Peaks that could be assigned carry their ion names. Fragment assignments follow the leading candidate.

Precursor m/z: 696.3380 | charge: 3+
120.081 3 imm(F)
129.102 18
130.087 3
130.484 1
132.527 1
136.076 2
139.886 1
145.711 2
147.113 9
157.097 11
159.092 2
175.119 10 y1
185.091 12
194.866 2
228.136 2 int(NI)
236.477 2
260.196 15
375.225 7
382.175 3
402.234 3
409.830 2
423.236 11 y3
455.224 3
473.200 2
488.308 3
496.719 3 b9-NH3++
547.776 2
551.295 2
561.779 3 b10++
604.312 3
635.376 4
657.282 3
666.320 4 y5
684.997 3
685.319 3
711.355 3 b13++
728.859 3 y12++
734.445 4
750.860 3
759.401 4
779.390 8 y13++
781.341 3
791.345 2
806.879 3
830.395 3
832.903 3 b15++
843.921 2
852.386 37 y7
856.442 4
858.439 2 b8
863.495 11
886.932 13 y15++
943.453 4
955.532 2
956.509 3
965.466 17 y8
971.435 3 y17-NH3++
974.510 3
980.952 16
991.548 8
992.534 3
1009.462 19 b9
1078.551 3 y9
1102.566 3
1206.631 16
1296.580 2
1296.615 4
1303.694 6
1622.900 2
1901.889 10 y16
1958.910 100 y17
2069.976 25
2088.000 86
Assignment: KGESQTNIEILGEQDFTR with a sodium ion in place of a proton (+21.982 Da); the site is not settled - high

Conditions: The study covers Spodoptera frugiperda and Trichoplusia ni. Conditions of this sample: strain: High Five; material: cells; extract: tryptic peptides, high pH reversed-phase prefractionated; method: MaxQuant Andromeda peak list, HCD FTMS. The digestion used trypsin. Fragment m/z values are singly charged equivalents where a charge could be assigned, and as recorded otherwise.